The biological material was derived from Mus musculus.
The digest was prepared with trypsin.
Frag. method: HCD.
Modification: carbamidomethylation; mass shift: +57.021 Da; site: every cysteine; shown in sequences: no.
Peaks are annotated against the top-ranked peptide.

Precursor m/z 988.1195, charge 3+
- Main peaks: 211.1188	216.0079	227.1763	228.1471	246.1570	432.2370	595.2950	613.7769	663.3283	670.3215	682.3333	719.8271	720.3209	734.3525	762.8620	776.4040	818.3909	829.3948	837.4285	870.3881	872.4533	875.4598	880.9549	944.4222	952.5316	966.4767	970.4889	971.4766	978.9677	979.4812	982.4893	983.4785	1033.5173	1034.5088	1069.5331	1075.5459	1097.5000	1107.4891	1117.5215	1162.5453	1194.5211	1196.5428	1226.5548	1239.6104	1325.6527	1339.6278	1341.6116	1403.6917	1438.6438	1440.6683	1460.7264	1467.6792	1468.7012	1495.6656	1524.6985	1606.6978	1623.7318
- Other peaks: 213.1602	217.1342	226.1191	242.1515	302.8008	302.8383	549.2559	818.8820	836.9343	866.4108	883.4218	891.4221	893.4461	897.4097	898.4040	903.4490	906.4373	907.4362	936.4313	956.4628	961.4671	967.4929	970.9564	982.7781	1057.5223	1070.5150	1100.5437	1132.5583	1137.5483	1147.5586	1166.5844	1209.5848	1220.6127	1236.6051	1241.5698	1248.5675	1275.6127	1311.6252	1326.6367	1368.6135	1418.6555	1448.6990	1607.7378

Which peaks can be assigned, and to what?
246.16 y2, 432.24 y3, 595.30 y4, 682.33 y5, 829.39 y6, 944.42 y7, 1107.49 y8, 1194.52 y9, 1341.61 y10, 1438.64 y11, 719.83 y11(2+), 1495.67 y12, 1623.73 y13, 228.15 b2, 883.42 b8, 982.49 b9, 1097.50 b10, 549.26 b10(2+), 1226.55 b11, 613.78 b11(2+), 1339.63 b12, 670.32 b12(2+), 1467.68 b13, 734.35 b13(2+), 1524.70 b14, 762.86 b14(2+), 1606.70 y13-NH3, 211.12 b2-NH3, 1162.55 b11-CH4SO, 1403.69 b13-CH4SO, 242.15 int(LQ)

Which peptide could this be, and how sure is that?
ARPPGQEM[Oxidation]VDELQGPFSYDFSYWAR
Estimated probability: 0.99

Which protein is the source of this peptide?
BOS complex subunit NOMO1 (Nomo1, Q6GQT9), residues 726 to 750.

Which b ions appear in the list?
b2, b8, b9, b10, b11, b12, b13 and b14.

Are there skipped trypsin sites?
No, none.

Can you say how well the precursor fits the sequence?
The expected m/z is 988.1203, making the error -0.9 ppm.